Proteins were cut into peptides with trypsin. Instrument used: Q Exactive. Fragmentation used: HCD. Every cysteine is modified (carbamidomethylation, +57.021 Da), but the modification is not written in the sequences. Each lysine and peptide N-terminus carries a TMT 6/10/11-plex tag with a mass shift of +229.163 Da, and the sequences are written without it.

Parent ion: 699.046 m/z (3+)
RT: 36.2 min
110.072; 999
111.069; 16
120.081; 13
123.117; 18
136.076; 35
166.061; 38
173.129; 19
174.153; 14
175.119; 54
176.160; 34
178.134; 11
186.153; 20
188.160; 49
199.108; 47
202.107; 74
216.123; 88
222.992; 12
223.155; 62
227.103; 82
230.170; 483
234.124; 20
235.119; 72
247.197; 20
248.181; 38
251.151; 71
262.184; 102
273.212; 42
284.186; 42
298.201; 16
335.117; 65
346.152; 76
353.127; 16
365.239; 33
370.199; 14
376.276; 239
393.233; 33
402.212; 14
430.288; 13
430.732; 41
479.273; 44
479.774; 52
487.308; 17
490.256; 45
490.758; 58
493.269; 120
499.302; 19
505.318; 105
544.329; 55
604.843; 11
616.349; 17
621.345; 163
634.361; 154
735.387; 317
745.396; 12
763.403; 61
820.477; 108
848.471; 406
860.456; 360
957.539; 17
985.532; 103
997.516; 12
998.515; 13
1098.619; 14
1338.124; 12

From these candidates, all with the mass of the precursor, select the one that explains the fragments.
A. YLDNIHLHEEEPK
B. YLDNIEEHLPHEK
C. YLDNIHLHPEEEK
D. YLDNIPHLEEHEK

Result: C, YLDNIHLHPEEEK.

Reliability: near certain
Annotation:
376.276	y1 +K
505.318	y2 +E
634.361	y3 +E
763.403	y4 +E
860.456	y5 +P
430.732	y5^2
997.516	y6 +H
393.233	b1 +Y
621.345	b3 +LD
735.387	b4 +N
848.471	b5 +I
985.532	b6 +H
493.269	b6^2
1098.619	b7 +L
487.308	y2-H2O
616.349	y3-H2O
745.396	y4-H2O
490.256	y6-H2O^2
365.239	a1
820.477	a5
957.539	a6
199.108	int. PE-CO
223.155	int. IH-CO
227.103	int. PE
235.119	int. HP
251.151	int. IH
110.072	immonium H
136.076	immonium Y
230.170	intact tag
998.515	y6+i